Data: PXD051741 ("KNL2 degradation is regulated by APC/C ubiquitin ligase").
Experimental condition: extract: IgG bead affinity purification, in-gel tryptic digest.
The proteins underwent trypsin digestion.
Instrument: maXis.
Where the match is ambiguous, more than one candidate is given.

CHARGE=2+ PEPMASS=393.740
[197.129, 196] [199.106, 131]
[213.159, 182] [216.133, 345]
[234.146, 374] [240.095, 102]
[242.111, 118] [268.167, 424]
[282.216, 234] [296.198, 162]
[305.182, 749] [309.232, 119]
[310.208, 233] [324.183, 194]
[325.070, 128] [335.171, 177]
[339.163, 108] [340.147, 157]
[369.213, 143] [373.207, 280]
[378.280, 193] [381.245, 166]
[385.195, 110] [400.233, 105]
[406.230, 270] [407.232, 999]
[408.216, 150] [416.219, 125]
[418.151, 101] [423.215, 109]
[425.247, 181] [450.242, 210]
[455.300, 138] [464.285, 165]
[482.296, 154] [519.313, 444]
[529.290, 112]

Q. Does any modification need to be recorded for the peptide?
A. No reportable modification.

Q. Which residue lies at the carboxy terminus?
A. Lysine (K)

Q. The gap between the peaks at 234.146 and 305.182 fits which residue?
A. The spacing of 71.036 matches alanine (A), whose residue mass is 71.037.

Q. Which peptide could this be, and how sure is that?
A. PAVITASK
P(correct): 0.90

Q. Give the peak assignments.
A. 234.15 y2, 305.18 y3, 406.23 y4, 519.31 y5, 268.17 b3, 381.25 b4, 482.30 b5, 216.13 y2-H2O, 464.29 b5-H2O, 373.21 int(ITAS)

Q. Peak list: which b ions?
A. b3, b4 and b5.

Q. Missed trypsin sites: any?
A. No missed cleavages.

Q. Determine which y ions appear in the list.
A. y2, y3, y4 and y5.